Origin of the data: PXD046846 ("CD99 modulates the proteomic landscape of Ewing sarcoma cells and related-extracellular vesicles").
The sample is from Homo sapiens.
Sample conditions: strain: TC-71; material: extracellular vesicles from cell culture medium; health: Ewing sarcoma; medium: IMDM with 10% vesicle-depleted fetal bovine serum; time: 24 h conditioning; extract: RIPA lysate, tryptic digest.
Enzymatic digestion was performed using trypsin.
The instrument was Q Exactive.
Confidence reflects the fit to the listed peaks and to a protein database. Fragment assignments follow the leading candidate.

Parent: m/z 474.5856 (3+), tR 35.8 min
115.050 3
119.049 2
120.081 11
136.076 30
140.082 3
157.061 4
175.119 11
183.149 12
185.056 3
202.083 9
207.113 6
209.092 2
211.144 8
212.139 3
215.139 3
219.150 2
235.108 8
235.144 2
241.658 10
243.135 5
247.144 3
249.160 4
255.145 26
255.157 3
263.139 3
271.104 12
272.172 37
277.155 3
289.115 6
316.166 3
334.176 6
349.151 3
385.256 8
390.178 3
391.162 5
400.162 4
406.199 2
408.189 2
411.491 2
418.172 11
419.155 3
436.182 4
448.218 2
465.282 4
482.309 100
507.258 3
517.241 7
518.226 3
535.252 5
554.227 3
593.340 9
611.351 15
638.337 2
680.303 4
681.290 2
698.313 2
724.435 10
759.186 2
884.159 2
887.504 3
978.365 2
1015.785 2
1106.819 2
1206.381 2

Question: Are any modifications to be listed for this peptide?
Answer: None.

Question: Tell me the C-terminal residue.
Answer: Arginine, written R.

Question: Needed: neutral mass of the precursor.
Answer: 1420.735 Da, from (m/z − 1.00728) × 3.

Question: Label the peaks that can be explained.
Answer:
120.081,imm F
136.076,imm Y
175.119,y1
183.149,PL-CO internal
185.056,b2-NH3
202.083,b2
207.113,SF-CO internal
211.144,PL internal
215.139,LE-CO internal
219.150,FV-CO internal
235.108,SF internal
235.144,VY-CO internal
241.658,y4++
243.135,LE internal
247.144,FV internal
249.160,YL-CO internal
255.145,y2-NH3
263.139,VY internal
271.104,b3-H2O
272.172,y2
277.155,YL internal
289.115,b3
316.166,SFV-H2O internal
334.176,SFV internal
349.151,NSF internal
385.256,y3
406.199,YLE internal
408.189,a4
418.172,b4-H2O
419.155,b4-NH3
436.182,b4
448.218,NSFV internal
465.282,y4-NH3
482.309,y4
507.258,a5
517.241,b5-H2O
518.226,b5-NH3
535.252,b5
593.340,y5-H2O
611.351,y5
680.303,b6-H2O
681.290,b6-NH3
698.313,b6
724.435,y6
887.504,y7

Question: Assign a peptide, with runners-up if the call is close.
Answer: SNSFVYLEPLPR
Confidence in the match: 0.99
Other contenders: none

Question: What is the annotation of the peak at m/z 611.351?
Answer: That peak, m/z 611.351, is y5: the last 5 residues (EPLPR), charge 1+.

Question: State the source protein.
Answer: Alpha-2-macroglobulin (A2M, Q7SIH1, Bos taurus), residues 455 to 466.

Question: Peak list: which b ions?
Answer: b2, b3, b4, b5 and b6.